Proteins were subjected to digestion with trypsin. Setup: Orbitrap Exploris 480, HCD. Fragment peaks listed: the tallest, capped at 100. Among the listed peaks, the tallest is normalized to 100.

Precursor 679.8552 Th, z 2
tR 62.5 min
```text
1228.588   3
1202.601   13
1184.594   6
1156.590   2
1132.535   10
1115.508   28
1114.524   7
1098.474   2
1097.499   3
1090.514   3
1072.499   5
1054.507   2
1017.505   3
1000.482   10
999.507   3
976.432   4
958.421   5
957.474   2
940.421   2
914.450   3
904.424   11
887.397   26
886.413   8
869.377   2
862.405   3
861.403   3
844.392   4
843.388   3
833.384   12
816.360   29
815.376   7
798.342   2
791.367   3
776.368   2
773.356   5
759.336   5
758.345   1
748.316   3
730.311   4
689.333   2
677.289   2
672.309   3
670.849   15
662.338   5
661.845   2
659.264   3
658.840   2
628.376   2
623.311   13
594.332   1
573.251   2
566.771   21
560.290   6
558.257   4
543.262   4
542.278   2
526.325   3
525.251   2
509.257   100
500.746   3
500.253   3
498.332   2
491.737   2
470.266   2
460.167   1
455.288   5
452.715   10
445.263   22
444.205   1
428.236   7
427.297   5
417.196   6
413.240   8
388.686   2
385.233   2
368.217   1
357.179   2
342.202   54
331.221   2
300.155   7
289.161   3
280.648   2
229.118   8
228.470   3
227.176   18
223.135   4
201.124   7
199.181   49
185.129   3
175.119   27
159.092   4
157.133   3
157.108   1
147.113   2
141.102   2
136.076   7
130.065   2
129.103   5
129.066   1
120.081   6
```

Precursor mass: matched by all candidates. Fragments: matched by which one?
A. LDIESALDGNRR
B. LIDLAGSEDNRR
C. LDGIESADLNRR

LIDLAGSEDNRR, choice B. Matched fragment ions of the b and y series: 10 for A, 22 for B and 7 for C.

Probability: 99%
Annotated peaks:
175.119  y1
331.221  y2
445.263  y3
560.290  y4
689.333  y5
776.368  y6
388.686  y6^2+
833.384  y7
417.196  y7^2+
904.424  y8
452.715  y8^2+
1017.505  y9
509.257  y9^2+
1132.535  y10
566.771  y10^2+
623.311  y11^2+
227.176  b2
342.202  b3
455.288  b4
526.325  b5
914.450  b9
1184.594  b11
157.108  y1-18
428.236  y3-17
542.278  y4-18
543.262  y4-17
672.309  y5-17
759.336  y6-17
815.376  y7-18
816.360  y7-17
886.413  y8-18
887.397  y8-17
444.205  y8-17^2+
1000.482  y9-17
500.253  y9-18^2+
500.746  y9-17^2+
1114.524  y10-18
1115.508  y10-17
558.257  y10-17^2+
1228.588  y11-17
199.181  a2
498.332  a5
1156.590  a11
670.849  precursor-18^2+
129.066  internal-AG
157.133  internal-LA-28
185.129  internal-LA
201.124  internal-ID-28
229.118  internal-ID
300.155  internal-DLA
357.179  internal-DLAG
413.240  internal-IDLA